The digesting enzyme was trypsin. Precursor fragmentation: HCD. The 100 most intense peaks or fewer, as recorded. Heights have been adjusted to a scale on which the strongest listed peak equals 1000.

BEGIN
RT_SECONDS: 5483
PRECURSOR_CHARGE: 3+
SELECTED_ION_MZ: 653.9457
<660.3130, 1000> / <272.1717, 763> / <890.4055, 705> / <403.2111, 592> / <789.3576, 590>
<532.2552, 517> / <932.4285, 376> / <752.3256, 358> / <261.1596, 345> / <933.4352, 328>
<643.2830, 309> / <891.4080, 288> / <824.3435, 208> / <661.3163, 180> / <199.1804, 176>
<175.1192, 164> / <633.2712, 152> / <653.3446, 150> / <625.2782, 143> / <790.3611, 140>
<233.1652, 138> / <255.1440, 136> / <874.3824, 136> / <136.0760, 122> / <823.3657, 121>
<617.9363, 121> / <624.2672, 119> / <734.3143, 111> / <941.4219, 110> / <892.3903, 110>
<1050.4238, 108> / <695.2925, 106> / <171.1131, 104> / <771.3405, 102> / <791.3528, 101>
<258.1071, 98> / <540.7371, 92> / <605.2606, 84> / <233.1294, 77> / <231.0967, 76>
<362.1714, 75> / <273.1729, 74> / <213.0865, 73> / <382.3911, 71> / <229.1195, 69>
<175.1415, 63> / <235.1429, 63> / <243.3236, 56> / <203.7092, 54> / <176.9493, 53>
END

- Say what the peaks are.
  660.31  y5
272.17  y2
890.41  y7
403.21  y3
789.36  y6
532.26  y4
752.33  b7
643.28  y5-NH3
891.41  y7 M+1
661.32  y5 M+1
175.12  y1
633.27  y11(2+)
790.36  y6 M+1
255.14  y2-NH3
136.08  immonium Y
823.37  b8
624.27  b5
734.31  b7-H2O
892.39  b9-H2O
171.11  a2
771.34  y6-H2O
258.11  internal EQ
231.10  internal TE
362.17  b3
273.17  y2 M+1
213.09  internal TE-H2O

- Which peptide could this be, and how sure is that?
  TPYFDAGASC[Carbamidomethyl]TEQEMPR
Confidence: very strong
Also possible: none

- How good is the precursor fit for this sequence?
  With a calculated m/z of 653.9452, the error comes to +0.7 ppm.